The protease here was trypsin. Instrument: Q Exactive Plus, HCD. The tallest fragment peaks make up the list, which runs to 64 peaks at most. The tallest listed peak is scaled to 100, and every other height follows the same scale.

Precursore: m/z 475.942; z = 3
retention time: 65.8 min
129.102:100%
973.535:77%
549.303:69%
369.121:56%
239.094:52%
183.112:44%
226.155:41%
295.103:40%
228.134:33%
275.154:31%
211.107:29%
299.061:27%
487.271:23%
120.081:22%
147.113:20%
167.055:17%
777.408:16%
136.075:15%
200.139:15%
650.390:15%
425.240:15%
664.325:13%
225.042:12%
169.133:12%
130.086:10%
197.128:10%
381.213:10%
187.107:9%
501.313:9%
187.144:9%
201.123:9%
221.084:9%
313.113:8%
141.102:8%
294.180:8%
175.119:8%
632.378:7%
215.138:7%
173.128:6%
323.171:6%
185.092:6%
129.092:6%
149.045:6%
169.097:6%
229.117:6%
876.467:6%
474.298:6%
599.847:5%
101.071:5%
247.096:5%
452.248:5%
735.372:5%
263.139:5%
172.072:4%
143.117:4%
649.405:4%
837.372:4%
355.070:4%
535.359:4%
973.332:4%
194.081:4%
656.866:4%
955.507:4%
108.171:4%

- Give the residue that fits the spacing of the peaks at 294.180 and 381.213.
  The gap equals 87.033 and corresponds to serine (S), which has a residue mass of 87.032.

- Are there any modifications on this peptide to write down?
  None.

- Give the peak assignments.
  147.113,y1
294.180,y2
381.213,y3
452.248,y4
549.303,y5
275.154,y5²⁺
664.325,y6
777.408,y7
973.535,y9
487.271,y9²⁺
599.847,y11²⁺
656.866,y12²⁺
228.134,b2
649.405,b6
129.102,y1-H2O
130.086,y1-NH3
211.107,b2-NH3
632.378,b6-NH3
200.139,a2
425.240,int PVLD
535.359,int PKPVL
650.390,int PKPVLD
120.081,immonium F

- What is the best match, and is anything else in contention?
    LNPKPVLDPASFK (almost certain, 99%)

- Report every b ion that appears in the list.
  b2 and b6.